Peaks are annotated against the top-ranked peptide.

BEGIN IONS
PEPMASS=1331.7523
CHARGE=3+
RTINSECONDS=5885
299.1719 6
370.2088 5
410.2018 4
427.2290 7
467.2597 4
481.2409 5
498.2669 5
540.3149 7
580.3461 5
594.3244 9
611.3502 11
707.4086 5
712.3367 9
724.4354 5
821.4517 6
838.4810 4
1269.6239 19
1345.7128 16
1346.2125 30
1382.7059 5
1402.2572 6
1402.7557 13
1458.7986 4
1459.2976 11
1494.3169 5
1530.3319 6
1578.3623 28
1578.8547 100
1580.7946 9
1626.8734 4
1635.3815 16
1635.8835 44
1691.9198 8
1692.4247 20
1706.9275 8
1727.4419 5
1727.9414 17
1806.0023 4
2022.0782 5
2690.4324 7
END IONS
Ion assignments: internal ANL (299.1719); internal ANLA (370.2088); b4-NH3 (410.2018); b4 (427.2290); b5 (540.3149); b6-NH3 (594.3244); b6 (611.3502); b7-NH3 (707.4086); y6 (712.3367); b7 (724.4354); b8-NH3 (821.4517); b8 (838.4810); y11 (1269.6239); y25²⁺ (1345.7128); y25²⁺ 13C (1346.2125); y12 (1382.7059); y26²⁺ (1402.2572); y26²⁺ 13C (1402.7557); y27²⁺ (1458.7986); y27²⁺ 13C (1459.2976); y28²⁺ (1494.3169); y30²⁺ (1578.3623); y30²⁺ 13C (1578.8547); y31-NH3²⁺ (1626.8734); y31²⁺ (1635.3815); y31²⁺ 13C (1635.8835); y32²⁺ (1691.9198); y32²⁺ 13C (1692.4247); y15 (1706.9275); y33²⁺ (1727.4419); y33²⁺ 13C (1727.9414); y16 (1806.0023); y18 (2022.0782); y25 (2690.4324)
Putative IDs:
  IQANLAINPAALLPTAASQISEVKPVLPELAFPSSEHR (good, 90%)
PTMs: none
Molecular formula: C180H294N48O54
Calculated monoisotopic mass: 3992.1735 Da
Mass error: +15.4 ppm
Intensity explained: 93%
Bonds covered: 15 of 37
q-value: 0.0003
Neutral mass: 3992.235 Da
Residues the ladder does not order: I1-N4, P9-A10, P14-I20, S21-E22, K24-V26, P28-F32, P33-R38

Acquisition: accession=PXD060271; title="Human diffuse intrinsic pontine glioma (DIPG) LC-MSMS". Species: Homo sapiens. The study examines how H3.3K27M oncohistones drive CREB5/ID1 expression to sustain stem-like states in diffuse intrinsic pontine glioma (DIPG) cells, and how CREB5 works with the chromatin remodeler BRG1. This dataset is an anti-Flag immunoprecipitation mass spectrometry experiment in DIPG cells, comparing a Flag-tagged bait with an empty vector control. Conditions of this sample: material: cells; extract: anti-Flag immunoprecipitation. Enzyme used for proteolysis: trypsin. Instrument used: Q Exactive HF. Fragmentation used: HCD.